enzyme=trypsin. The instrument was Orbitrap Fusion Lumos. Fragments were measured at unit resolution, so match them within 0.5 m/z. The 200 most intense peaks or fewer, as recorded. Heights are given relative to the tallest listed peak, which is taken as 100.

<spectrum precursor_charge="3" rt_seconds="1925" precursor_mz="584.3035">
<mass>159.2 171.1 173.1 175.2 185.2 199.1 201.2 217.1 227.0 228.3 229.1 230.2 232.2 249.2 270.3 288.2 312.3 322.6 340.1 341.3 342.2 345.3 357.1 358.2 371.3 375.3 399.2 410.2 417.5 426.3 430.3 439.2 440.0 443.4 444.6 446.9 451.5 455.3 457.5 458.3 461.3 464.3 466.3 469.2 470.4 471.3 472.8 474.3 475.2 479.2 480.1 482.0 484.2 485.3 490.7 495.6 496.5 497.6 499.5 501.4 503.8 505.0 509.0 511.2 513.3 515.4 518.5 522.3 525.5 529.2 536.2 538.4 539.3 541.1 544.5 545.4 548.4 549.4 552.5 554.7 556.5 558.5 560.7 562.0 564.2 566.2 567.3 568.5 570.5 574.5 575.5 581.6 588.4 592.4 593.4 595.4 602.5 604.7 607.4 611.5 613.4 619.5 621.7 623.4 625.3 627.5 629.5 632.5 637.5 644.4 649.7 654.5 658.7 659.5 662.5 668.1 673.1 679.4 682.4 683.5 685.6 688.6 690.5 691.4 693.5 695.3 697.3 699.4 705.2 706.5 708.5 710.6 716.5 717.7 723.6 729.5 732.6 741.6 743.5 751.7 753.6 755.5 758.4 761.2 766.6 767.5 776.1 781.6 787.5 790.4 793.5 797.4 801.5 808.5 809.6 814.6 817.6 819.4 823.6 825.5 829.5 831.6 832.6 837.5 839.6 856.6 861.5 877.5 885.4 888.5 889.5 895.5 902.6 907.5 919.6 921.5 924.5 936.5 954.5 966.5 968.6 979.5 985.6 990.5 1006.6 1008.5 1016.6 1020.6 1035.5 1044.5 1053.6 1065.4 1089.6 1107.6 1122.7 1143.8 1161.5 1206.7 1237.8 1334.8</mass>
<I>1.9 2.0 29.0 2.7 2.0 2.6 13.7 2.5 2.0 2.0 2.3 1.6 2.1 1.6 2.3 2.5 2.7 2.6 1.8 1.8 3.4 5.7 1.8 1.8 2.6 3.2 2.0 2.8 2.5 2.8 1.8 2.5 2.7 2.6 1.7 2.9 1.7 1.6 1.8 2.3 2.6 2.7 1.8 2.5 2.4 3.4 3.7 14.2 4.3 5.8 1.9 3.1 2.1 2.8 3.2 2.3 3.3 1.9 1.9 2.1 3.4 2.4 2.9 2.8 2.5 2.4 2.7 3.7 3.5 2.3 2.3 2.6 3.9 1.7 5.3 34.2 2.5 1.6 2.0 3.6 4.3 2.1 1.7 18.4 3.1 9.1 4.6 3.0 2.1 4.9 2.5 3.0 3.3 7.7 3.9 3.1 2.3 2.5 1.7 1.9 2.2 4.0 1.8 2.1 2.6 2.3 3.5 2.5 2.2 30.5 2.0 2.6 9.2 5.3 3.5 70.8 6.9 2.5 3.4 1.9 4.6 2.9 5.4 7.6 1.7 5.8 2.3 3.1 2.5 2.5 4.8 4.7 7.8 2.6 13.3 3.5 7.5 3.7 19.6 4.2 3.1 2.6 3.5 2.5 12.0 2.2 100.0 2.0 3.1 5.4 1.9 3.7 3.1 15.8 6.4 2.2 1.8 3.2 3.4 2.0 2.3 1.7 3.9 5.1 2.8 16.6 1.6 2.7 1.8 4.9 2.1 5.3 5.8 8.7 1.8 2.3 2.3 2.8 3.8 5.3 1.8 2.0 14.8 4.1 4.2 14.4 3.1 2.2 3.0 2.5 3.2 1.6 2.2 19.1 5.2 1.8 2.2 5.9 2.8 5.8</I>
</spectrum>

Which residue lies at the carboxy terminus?
R, arginine.

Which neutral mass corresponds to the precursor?
1749.889 Da. Working: subtract the proton mass 1.00728 from the m/z, then multiply by 3.

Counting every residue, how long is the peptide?
Number of residues: 16.

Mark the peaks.
175.2  y1 +R
232.2  y2 +G
345.3  y3 +L
474.3  y4 +E
545.4  y5 +A
644.4  y6 +V
743.5  y7 +V
856.6  y8 +L
985.6  y9 +E
1122.7  y10 +H
562.0  y10(2+)
1237.8  y11 +D
1334.8  y12 +P
668.1  y12(2+)
776.1  y14(2+) +SE
201.2  b2 +SL
288.2  b3 +S
895.5  b8
1008.5  b9 +L
1107.6  b10 +V
1206.7  b11 +V
723.6  y13-H2O(2+)
173.1  a2 or y3(2+)
475.2  y4 iso1

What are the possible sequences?
SLSEPDHELVVAELGR
Estimated confidence: 99%

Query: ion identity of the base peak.
That peak, m/z 776.1, is y14(2+): the last 14 residues (SEPDHELVVAELGR), charge 2+.

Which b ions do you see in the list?
b2, b3, b8, b9, b10 and b11.